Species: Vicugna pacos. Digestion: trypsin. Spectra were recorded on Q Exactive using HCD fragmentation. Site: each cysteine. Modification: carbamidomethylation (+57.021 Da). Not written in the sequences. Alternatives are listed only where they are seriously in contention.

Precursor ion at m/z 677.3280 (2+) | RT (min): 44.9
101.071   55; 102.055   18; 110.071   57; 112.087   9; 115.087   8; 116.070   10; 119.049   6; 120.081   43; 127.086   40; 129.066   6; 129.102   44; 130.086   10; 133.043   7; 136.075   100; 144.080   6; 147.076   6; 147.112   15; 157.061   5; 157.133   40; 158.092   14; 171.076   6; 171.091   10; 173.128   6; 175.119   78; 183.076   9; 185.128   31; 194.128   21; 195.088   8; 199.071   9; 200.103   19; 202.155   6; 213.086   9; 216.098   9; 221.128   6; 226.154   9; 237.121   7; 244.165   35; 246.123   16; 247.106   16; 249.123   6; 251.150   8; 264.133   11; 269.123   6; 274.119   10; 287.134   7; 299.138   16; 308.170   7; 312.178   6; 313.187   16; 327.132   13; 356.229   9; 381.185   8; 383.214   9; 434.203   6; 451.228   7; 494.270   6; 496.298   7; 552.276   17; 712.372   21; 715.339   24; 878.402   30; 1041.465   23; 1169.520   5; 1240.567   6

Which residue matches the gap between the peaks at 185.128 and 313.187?
The gap equals 128.059 and corresponds to glutamine (Q), which has a residue mass of 128.059.

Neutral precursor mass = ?
1352.641 Da. Working: subtract the proton mass 1.00728 from the m/z, then multiply by 2.

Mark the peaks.
y1 +R at 175.119 | y3 +FE at 451.228 | y4 +T at 552.276 | y5 +Y at 715.339 | y6 +Y at 878.402 | y7 +Y at 1041.465 | y8 +Q at 1169.520 | y9 +A at 1240.567 | b2 +IA at 185.128 | b3 +Q at 313.187 | y1-NH3 at 158.092 | y2-NH3 at 287.134 | y3-NH3 at 434.203 | a2 at 157.133 | internal AQ at 200.103 | internal TF-CO at 221.128 | internal TF at 249.123 | internal YY-CO at 299.138 | internal YY at 327.132 | immonium Q at 101.071 | immonium E at 102.055 | immonium R-NH3 at 112.087 | immonium F at 120.081 | immonium Y at 136.075

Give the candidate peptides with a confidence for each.
IAQYYYTFER (99%)

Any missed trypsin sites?
None were missed.

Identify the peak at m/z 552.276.
It is y4 at m/z 552.276: the last 4 residues (TFER), charge 1+.

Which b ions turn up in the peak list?
b2 and b3.